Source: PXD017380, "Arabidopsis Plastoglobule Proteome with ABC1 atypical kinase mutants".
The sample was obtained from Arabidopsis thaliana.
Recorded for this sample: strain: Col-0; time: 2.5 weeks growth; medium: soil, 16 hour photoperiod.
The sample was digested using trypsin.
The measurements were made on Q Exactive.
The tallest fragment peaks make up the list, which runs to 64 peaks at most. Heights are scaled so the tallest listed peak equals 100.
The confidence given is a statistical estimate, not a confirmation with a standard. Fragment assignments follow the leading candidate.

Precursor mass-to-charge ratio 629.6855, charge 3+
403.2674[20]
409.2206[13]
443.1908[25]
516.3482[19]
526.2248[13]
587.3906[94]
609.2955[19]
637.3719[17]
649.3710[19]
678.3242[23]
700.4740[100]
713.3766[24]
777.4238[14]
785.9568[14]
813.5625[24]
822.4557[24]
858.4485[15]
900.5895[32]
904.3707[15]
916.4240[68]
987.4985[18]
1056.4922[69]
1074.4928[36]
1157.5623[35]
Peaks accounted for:
m/z 403.2674: y4
m/z 409.2206: b4
m/z 516.3482: y5
m/z 587.3906: y6
m/z 609.2955: b6
m/z 678.3242: b7-H2O
m/z 700.4740: y7
m/z 813.5625: y8
m/z 900.5895: y9
m/z 916.4240: b9
m/z 1056.4922: b11-H2O
m/z 1074.4928: b11
Leading candidate: AVHTEASYGASLLALKGAK
Probability: 0.99
Backbone bonds with an ion: 9 of 18 | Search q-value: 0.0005 | Observed mass: 1886.035 Da | Stretches of unproven order: A1-T4, E5-A6, S7-G9, K16-K19